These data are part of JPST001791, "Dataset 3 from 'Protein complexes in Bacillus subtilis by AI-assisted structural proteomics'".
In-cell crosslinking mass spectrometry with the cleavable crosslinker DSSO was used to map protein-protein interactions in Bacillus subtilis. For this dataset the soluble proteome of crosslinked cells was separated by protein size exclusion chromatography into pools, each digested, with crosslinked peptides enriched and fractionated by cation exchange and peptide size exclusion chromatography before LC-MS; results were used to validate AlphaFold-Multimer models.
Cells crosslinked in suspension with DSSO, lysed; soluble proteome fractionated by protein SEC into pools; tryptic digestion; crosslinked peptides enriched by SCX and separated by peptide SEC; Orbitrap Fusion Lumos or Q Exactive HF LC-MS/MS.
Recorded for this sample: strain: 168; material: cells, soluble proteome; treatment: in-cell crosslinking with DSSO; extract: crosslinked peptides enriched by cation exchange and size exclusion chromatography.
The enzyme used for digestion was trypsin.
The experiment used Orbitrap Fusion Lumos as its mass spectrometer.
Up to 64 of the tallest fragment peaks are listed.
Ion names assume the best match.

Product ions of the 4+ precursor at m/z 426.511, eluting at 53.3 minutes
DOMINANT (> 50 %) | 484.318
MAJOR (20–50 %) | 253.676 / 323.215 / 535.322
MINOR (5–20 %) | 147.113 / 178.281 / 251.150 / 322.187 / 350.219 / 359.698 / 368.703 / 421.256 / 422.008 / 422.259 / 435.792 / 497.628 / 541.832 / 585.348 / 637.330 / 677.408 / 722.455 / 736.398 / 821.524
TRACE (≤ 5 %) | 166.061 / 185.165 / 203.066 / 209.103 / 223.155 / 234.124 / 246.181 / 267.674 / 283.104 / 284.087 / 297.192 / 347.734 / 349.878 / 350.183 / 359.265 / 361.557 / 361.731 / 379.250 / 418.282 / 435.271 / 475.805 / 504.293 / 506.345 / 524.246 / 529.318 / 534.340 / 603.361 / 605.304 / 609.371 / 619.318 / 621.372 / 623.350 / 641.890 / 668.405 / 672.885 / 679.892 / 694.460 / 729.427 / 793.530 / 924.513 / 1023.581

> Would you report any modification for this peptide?
No, none.

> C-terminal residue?
K, lysine.

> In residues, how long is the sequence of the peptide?
15 residues in total.

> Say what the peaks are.
mz,ion
147.113,y1
246.181,y2
359.265,y3
379.250,y6 2+
435.792,y7 2+
484.318,y8 2+
323.215,y8 3+
541.832,y9 2+
361.557,y9 3+
585.348,y10 2+
641.890,y11 2+
677.408,y12 2+
497.628,y13 3+
535.322,y14 3+
350.219,b3
421.256,b4
534.340,b5
267.674,b5 2+
621.372,b6
736.398,b7
368.703,b7 2+
672.885,b12 2+
729.427,b13 2+
475.805,y8-NH3 2+
668.405,y12-H2O 2+
603.361,b6-H2O
359.698,b7-H2O 2+
185.165,a2
506.345,a5
422.008,parent-H2O 4+
203.066,internal SD
209.103,internal HA
223.155,internal LH-CO
251.150,internal LH
322.187,internal LHA
435.271,internal LHAL
609.371,internal PLRLE
722.455,internal PLRLEL
422.259,parent-H2O 4+ isotope

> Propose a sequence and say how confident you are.
VLHALSDPLRLELVK, probability 0.99

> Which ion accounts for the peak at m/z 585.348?
The ion observed at m/z 585.348 is y10 2+. It represents the last 10 residues (SDPLRLELVK), charge 2+.

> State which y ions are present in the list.
y1, y2, y3, y6, y7, y8, y9, y10, y11, y12, y13 and y14.

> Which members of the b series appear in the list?
b3, b4, b5, b6, b7, b12 and b13.